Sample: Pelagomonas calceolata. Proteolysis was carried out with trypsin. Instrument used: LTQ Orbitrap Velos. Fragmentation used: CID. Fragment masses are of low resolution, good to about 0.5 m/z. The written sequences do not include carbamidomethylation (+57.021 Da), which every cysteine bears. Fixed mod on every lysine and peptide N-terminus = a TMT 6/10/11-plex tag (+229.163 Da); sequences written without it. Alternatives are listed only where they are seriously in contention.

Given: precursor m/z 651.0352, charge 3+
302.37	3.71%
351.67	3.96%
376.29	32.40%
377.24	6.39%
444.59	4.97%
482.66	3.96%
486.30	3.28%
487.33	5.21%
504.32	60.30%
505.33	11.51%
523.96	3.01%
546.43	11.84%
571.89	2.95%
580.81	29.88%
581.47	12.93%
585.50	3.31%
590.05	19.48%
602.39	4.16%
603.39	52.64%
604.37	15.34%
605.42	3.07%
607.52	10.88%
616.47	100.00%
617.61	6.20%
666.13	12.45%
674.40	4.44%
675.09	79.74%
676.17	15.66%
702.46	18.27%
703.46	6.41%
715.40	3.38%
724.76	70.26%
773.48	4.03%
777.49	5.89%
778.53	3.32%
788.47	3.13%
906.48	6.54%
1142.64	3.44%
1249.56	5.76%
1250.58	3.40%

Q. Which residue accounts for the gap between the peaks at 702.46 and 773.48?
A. The spacing comes out at 71.02. That corresponds to alanine (A), residue mass 71.04.

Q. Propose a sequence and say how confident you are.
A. FGELTEGQSAVVQK - 0.99

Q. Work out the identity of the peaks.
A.
ion	m/z
y1	376.29
y2	504.32
y3	603.39
y3^2	302.37
y4	702.46
y4^2	351.67
y5	773.48
b1	377.24
b5	777.49
b6	906.48
b8^2	546.43
b9^2	590.05
b10	1249.56
b11^2	675.09
b12^2	724.76
y2-NH3	487.33
b9-H2O^2	580.81
b10-H2O^2	616.47
b11-H2O^2	666.13
b12-H2O^2	715.40
y2 13C	505.33
y3 13C	604.37
y4 13C	703.46
b5 13C	778.53
b10 13C	1250.58

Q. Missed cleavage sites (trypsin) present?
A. Missed cleavages: none.